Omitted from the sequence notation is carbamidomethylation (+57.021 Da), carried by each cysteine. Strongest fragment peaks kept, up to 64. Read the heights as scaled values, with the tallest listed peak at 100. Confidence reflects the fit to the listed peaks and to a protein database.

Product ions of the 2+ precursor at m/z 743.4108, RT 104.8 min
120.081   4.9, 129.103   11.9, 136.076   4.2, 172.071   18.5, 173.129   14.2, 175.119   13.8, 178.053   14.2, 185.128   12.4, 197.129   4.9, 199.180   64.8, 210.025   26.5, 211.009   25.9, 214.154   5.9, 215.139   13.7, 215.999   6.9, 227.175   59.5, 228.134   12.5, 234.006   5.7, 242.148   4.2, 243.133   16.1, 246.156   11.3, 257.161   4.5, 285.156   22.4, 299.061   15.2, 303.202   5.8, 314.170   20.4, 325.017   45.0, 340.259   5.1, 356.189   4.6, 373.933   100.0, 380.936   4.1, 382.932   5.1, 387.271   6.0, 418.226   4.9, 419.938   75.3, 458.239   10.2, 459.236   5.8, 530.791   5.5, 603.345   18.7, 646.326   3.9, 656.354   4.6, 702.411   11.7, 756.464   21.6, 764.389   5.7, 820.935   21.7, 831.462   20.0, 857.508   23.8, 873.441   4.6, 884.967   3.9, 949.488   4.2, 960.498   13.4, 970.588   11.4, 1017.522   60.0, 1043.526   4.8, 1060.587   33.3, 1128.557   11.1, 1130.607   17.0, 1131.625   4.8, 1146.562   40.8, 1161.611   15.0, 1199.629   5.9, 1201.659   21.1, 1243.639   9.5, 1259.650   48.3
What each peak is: 175.119: y1 +R; 387.271: y3 +VI; 603.345: y5 +TD; 702.411: y6 +V; 831.462: y7 +E; 960.498: y8 +E; 1017.522: y9 +G; 1146.562: y10 +E; 1259.650: y11 +L; 227.175: b2 +II; 340.259: b3 +L; 1128.557: y10-H2O; 199.180: a2
Potential peptides:
  IILEGEEVTDVIR (99%)
Monoisotopic mass: 1484.8086 Da
Error: -1.1 ppm
Backbone bonds with an ion: 9 of 12
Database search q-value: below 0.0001
Protein match: Cytidylate kinase (cmk, Q9HZ70)
Protein positions: 82-94

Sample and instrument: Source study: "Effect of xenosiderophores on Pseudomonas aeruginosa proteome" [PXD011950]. The specimen is from Pseudomonas aeruginosa PAO1. Cells lysed by sonication; protein precipitated with ammonium acetate in methanol, reduced, alkylated and digested with trypsin; nanoLC-MS/MS on an EASY-nLC 1000 with a Q Exactive Plus, label-free shotgun proteomics. Sample details: strain: PAO1; material: cell lysate; medium: iron-starvation medium. The protease used was trypsin.